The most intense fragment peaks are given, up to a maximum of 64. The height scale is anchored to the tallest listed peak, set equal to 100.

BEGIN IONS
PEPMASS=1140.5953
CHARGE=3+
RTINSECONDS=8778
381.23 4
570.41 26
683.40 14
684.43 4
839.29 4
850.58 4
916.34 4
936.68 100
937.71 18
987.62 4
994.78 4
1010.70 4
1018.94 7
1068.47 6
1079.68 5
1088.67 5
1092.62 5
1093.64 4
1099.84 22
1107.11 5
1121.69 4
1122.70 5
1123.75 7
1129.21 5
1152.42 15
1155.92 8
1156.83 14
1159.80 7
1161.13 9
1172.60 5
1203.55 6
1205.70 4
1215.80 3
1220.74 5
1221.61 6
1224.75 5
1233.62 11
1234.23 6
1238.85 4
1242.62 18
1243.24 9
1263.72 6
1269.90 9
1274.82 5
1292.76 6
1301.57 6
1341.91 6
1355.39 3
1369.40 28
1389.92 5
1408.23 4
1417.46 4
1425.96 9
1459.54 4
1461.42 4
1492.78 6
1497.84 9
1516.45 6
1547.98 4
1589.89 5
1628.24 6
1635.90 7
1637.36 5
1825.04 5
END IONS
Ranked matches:
1) IFSSSPTPFGAEANTQTSVIDLGYPGVLPVLNK | very likely
PTMs: none
Elemental formula: C156H243N37O49
Error: -0.6 ppm
Cleavages seen: 12 of 32
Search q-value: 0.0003
Source protein: Aspartyl/glutamyl-tRNA(Asn/Gln) amidotransferase subunit B (gatB, O30509)
Organism: Bacillus subtilis
Neutral mass: 3418.764 Da
Order not shown by the fragments: I1-A11, N14-Q16, T17-V19, I20-D21, P25-V27, P29-N32
Marked peaks:
570.41 → y5
683.40 → y6
684.43 → y6 isotope
936.68 → y9
937.71 → y9 isotope
1092.62 → b11
1093.64 → b11 isotope
1099.84 → y10
1123.75 → b22-H2O(2+)
1152.42 → b23-H2O(2+)
1156.83 → y11
1161.13 → b23(2+)
1221.61 → b12
1233.62 → b24-H2O(2+)
1242.62 → b24(2+)
1269.90 → y12
1274.82 → b13-H2O
1292.76 → b13
1369.40 → b27(2+)
1425.96 → b28(2+)
1497.84 → y14
1635.90 → b16
1637.36 → b32(2+)

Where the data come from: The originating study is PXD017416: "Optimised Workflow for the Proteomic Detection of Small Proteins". The sample was sourced from Bacillus subtilis subsp. subtilis str. 168. Sample details: strain: 168 trp+; material: cells; extract: trypsin digest; method: LTQ Orbitrap Elite, CID. The protease here was trypsin. Note that fragmentation was by CID. Fragment m/z values are accurate only to about 0.5.